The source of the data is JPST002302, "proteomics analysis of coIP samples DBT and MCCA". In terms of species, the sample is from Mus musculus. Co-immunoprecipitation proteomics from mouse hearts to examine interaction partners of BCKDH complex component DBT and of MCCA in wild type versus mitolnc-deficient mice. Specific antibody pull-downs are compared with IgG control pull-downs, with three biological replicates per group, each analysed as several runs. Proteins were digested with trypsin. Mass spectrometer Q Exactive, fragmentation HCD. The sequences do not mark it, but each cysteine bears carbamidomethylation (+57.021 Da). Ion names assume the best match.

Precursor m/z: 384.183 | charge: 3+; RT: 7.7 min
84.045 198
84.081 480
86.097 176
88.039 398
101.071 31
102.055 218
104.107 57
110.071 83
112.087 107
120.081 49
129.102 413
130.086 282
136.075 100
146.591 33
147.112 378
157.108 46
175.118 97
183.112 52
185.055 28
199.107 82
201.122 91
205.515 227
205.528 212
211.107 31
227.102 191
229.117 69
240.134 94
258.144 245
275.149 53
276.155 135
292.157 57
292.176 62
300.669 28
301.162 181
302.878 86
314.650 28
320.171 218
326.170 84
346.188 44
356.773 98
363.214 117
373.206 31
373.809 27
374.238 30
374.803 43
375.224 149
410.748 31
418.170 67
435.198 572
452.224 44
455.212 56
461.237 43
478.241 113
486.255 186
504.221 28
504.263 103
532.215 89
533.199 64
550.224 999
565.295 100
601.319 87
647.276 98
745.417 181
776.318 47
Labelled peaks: 147.112 is y1+, 276.155 is y2+, 375.224 is y3+, 504.263 is y4+, 601.319 is y5+, 301.162 is y5++, 320.171 is b2+, 435.198 is b3+, 550.224 is b4+, 647.276 is b5+, 776.318 is b6+, 129.102 is y1-H2O+, 130.086 is y1-NH3+, 258.144 is y2-H2O+, 486.255 is y4-H2O+, 292.157 is y5-H2O++, 418.170 is b3-NH3+, 532.215 is b4-H2O+, 533.199 is b4-NH3+, 292.176 is a2+, 199.107 is internal PE-CO, 201.122 is internal EV-CO, 211.107 is internal EV-H2O, 227.102 is internal PE, 229.117 is internal EV, 326.170 is internal PEV, 455.212 is internal PEVQ(+0.98), 84.045 is Imm-E-H2O, 84.081 is Imm-K-NH3, 88.039 is Imm-D, 102.055 is Imm-E, 112.087 is Imm-R-NH3, 136.075 is Imm-Y
Interpretation: RYDDPEVQ(+0.98)K (very strong, 99%)
Mods: deamidation on Q8; Protein match: Stress-70 protein, mitochondrial (Hspa9, P38647); Location: 127-135; Taxon: Mus musculus; Precursor neutral mass: 1149.527 Da; Order taken from the database: R1-Y2